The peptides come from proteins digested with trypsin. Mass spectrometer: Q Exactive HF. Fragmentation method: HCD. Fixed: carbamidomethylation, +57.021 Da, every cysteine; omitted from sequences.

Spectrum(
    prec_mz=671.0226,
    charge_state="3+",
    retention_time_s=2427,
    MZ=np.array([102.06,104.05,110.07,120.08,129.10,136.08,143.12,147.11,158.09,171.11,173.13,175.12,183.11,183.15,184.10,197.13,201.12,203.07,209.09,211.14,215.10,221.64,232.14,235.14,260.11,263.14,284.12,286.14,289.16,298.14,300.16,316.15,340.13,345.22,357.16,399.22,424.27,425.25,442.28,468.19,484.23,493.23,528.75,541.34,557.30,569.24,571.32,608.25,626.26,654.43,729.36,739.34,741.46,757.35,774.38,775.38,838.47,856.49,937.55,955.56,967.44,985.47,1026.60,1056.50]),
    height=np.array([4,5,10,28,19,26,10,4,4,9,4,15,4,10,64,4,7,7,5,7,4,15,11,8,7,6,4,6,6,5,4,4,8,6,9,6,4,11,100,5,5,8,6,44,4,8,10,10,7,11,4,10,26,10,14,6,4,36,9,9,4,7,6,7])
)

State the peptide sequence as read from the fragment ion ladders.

Precursor neutral mass is 2010.046 Da (m/z 671.0226, charge state 3+).

y ladder (C-terminus first), start = water + proton (19.018):
y1 175.12: +156.10 = R
y2 232.14: +57.02 = G
y3 345.22: +113.08 = L/I
y4 442.28: +97.06 = P
y5 541.34: +99.06 = V
y6 654.43: +113.09 = L/I
y7 741.46: +87.03 = S
y8 856.49: +115.03 = D
y9 955.56: +99.07 = V
y10 1026.60: +71.04 = A
MH+ - last y ion: 984.45 = unidentified residues

Beginning at a proton (1.007), read the b ions from the N-terminus:
b ion 757.35: +756.34 = unidentified residues
b ion 985.47: +228.12 = a gap that fits D + L/I, or E + V (order open)
b ion 1056.50: +71.03 = A

These steps get as far as [756.34][228.12]AVDSLVPLGR, leaving the gaps open. Each L may be isoleucine.

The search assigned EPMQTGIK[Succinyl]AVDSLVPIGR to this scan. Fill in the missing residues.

756.34 Da is EPMQTGI, whose residues add up to 756.348.
228.12 Da is K[Succinyl], whose residues add up to 228.111.
The whole peptide comes to 2010.046 Da, against 2010.046 measured.

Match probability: 0.90
Alternative assignments: EPMQTGLK[Succinyl]AVDSLVPIGR (confidence 0.10)
Interpreted peaks (top candidate): 102.06 [a1], 104.05 [M immonium], 143.12 [internal-GI-28], 158.09 [y1-17], 171.11 [internal-GI], 173.13 [internal-SL-28], 175.12 [y1], 183.11 [internal-SL-18], 183.15 [internal-PI-28], 197.13 [internal-VP], 201.12 [internal-SL], 203.07 [internal-DS], 209.09 [b2-18], 211.14 [internal-PI], 215.10 [internal-VD], 221.64 [y4^2+], 232.14 [y2], 260.11 [internal-MQ], 286.14 [internal-AVD], 298.14 [internal-DSL-18], 300.16 [internal-K[Succinyl]A], 316.15 [internal-DSL], 340.13 [b3-18], 345.22 [y3], 357.16 [internal-PMQ], 399.22 [internal-GIK[Succinyl]], 424.27 [y4-18], 425.25 [y4-17], 442.28 [y4], 468.19 [b4-18], 484.23 [b8-18^2+], 493.23 [b8^2+], 528.75 [b9^2+], 541.34 [y5], 569.24 [b5-18], 626.26 [b6-18], 654.43 [y6], 729.36 [a7], 739.34 [b7-18], 741.46 [y7], 757.35 [b7], 856.49 [y8], 937.55 [y9-18], 955.56 [y9], 985.47 [b8], 1026.60 [y10], 1056.50 [b9]